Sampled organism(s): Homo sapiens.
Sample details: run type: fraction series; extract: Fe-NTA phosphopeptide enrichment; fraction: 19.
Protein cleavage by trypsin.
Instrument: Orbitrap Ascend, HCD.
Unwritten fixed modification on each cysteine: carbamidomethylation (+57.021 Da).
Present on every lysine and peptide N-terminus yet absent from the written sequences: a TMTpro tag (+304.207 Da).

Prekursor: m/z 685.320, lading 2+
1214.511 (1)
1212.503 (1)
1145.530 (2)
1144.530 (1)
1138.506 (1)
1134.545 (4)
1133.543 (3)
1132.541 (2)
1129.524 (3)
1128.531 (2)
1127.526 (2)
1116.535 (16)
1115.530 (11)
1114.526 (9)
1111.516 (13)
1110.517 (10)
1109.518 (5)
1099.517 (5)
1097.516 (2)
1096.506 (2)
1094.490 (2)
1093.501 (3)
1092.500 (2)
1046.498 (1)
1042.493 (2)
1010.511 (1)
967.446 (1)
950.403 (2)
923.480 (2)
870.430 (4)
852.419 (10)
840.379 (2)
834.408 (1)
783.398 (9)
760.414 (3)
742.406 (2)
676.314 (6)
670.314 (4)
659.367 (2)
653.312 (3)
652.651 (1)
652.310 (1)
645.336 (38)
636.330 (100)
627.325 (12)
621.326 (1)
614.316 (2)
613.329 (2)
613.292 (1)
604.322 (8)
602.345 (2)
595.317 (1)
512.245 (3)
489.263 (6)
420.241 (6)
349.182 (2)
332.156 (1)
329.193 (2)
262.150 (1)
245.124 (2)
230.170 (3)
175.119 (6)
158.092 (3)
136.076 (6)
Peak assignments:
175.119: y(1) +R
262.150: y(2) +S
349.182: y(3) +S
512.245: y(4) +Y
613.292: y(5) +T
670.314: y(6) +G
783.398: y(7) +L
950.403: y(8) +S[Phospho]
420.241: b(1) +D
158.092: y(1)-NH3
245.124: y(2)-NH3
332.156: y(3)-NH3
652.310: y(6)-H2O
852.419: y(8)-H3PO4
489.263: b(2)-H3PO4
602.345: b(3)-H3PO4
659.367: b(4)-H3PO4
760.414: b(5)-H3PO4
840.379: b(5)-H2O
923.480: b(6)-H3PO4
1010.511: b(7)-H3PO4
636.330: p-H3PO4++
676.314: p-H2O++
136.076: immonium Y
Peptide call: DS[Phospho]LGTYSSR
Est. probability: 99%
Alternative assignments: n/a
Calculated monoisotopic mass: 1368.6247 Da; Share of listed intensity explained: 49%; Bonds covered: 8 of 8; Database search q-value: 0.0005; Organism: Homo sapiens; Stretches of unproven order: none